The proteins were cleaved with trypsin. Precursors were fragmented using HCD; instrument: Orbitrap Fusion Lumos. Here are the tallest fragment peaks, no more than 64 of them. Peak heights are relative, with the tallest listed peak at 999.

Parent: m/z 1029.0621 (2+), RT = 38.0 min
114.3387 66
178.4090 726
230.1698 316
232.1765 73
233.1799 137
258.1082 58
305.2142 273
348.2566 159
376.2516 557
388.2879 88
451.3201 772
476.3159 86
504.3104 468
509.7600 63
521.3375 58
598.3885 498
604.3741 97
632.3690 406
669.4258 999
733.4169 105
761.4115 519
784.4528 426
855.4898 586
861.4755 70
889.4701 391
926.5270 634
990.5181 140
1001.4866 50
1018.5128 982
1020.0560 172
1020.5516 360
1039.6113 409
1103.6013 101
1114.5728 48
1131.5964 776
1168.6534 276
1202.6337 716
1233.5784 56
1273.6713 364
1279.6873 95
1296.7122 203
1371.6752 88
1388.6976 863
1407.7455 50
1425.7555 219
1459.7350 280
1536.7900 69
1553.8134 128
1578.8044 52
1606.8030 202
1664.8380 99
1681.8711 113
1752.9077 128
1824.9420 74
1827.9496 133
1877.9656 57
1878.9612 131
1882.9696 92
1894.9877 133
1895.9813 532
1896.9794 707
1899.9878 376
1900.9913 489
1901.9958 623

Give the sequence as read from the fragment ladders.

Precursor at m/z 1029.0621 and 2+, hence neutral mass 2056.110 Da.

y ions, from the C-terminus, starting at water plus a proton (19.018):
y1 451.3201: +432.3023 = K(+304.21)
y2 598.3885: +147.0684 = F
y3 669.4258: +71.0373 = A
y4 784.4528: +115.0270 = D
y5 855.4898: +71.0370 = A
y6 926.5270: +71.0372 = A
y7 1039.6113: +113.0843 = L/I
y8 1168.6534: +129.0421 = E
y9 1296.7122: +128.0588 = Q
y10 1425.7555: +129.0433 = E
y11 1553.8134: +128.0579 = Q
y12 1681.8711: +128.0577 = Q
Last y ion to MH+: 375.25 = A with the terminal +304.21

With a proton (1.007) as the starting point, the b ladder from the N-terminus reads:
b1 376.2516: +375.2443 = A with the terminal +304.21
b2 504.3104: +128.0588 = Q
b3 632.3690: +128.0586 = Q
b4 761.4115: +129.0425 = E
b5 889.4701: +128.0586 = Q
b6 1018.5128: +129.0427 = E
b7 1131.5964: +113.0836 = L/I
b8 1202.6337: +71.0373 = A
b9 1273.6713: +71.0376 = A
b10 1388.6976: +115.0263 = D
b11 1459.7350: +71.0374 = A
b12 1606.8030: +147.0680 = F
The whole peptide (MH+ - H2O) lies 432.30 above the last b ion, matching K(+304.21)

The assignment is [TMTpro]-AQQEQELAADAFK[TMTpro], and calculation gives its mass as 2056.109 Da. The ladders do not distinguish L from I.

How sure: very high
Explained peaks:
669.43  y3
1018.51  b6
1388.70  b10
1131.60  b7
451.32  y1
1202.63  b8
926.53  y6
855.49  y5
376.25  b1
761.41  b4
598.39  y2
504.31  b2
784.45  y4
1039.61  y7
632.37  b3
889.47  b5
1273.67  b9
1020.55  prec-NH3(2+)
1459.74  b11
1168.65  y8
305.21  whole tag
1425.76  y10
1296.71  y9
1606.80  b12
1020.06  prec-H2O(2+)
348.26  a1
990.52  a6
1553.81  y11
1681.87  y12
733.42  a4
1103.60  a7
1664.84  y12-NH3
604.37  a3
1279.69  y9-NH3
1371.68  b10-NH3
476.32  a2
861.48  a5
1536.79  y11-NH3
258.11  int. QE
1578.80  a12
1001.49  b6-NH3
1407.75  y10-H2O
1114.57  b7-NH3